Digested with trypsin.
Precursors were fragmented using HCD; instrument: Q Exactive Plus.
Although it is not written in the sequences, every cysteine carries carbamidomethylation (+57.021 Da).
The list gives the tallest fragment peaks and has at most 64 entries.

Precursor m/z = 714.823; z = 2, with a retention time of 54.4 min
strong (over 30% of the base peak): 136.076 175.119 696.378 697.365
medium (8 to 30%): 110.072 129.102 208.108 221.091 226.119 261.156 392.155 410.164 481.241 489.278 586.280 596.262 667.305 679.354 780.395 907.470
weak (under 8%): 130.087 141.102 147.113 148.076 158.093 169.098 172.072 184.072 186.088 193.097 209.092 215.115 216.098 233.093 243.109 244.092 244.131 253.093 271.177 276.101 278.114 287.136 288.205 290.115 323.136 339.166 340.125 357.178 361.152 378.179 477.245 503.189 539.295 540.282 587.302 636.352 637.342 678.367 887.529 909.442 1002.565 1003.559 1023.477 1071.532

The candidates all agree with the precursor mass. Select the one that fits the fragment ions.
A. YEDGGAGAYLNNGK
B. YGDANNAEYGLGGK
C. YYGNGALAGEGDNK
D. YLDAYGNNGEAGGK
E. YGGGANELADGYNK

Which one? E, YGGGANELADGYNK. Matched ions (b and y): 2 for A, 3 for B, 2 for C, 2 for D and 10 for E.

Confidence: 99%
Marked peaks:
- y1+, 147.113
- y2+, 261.156
- y4+, 481.241
- y5+, 596.262
- y6+, 667.305
- y7+, 780.395
- y8+, 909.442
- y9+, 1023.477
- b2+, 221.091
- b3+, 278.114
- y1-H2O+, 129.102
- y1-NH3+, 130.087
- y2-NH3+, 244.131
- b6-NH3+, 503.189
- a2+, 193.097
- GGG internal, 172.072
- GGA internal, 186.088
- GAN internal, 243.109
- ADG internal, 244.092
- NEL-H2O internal, 339.166
- NEL internal, 357.178
- imm. Y, 136.076